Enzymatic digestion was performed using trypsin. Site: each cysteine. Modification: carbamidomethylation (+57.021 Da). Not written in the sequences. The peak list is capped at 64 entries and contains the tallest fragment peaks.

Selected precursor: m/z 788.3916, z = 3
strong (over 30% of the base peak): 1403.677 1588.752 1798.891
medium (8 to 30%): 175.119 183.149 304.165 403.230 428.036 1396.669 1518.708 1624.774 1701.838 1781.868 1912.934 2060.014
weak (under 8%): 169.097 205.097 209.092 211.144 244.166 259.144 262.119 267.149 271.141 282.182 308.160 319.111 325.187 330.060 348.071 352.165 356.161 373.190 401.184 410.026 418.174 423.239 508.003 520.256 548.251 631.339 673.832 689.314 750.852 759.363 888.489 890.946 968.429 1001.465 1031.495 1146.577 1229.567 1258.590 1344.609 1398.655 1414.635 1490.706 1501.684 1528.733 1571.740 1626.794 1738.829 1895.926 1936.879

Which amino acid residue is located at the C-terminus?
Arginine, written R.

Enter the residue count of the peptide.
It has 21 residues.

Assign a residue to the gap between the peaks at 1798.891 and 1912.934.
The spacing comes out at 114.043. That corresponds to asparagine (N), residue mass 114.043.

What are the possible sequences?
VGFFNPIANGAEEETRLDLDR [0.99]

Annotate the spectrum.
y16 (1798.891); y14 (1588.752); y12 (1403.677); y17 (1912.934); y1 (175.119); y3 (403.230); y15 (1701.838); y16-NH3 (1781.868); y18 (2060.014); PI-CO internal (183.149); b3 (304.165); FN internal (262.119); y13²⁺ (759.363); PI internal (211.144); b5-NH3 (548.251); y7 (888.489); y9 (1146.577); y5 (631.339); y13-NH3²⁺ (750.852); y16-H2O²⁺ (890.946); NPI internal (325.187); PIA internal (282.182); y14-NH3 (1571.740); y10-NH3 (1258.590); GF internal (205.097); GFF internal (352.165); y11²⁺ (673.832)

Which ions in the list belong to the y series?
y1, y3, y5, y7, y9, y11, y12, y13, y14, y15, y16, y17 and y18.

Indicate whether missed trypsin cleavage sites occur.
The number of missed sites is 1: after R16.

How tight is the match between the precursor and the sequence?
-1.0 ppm, based on a calculated m/z of 788.3924.

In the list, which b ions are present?
b3.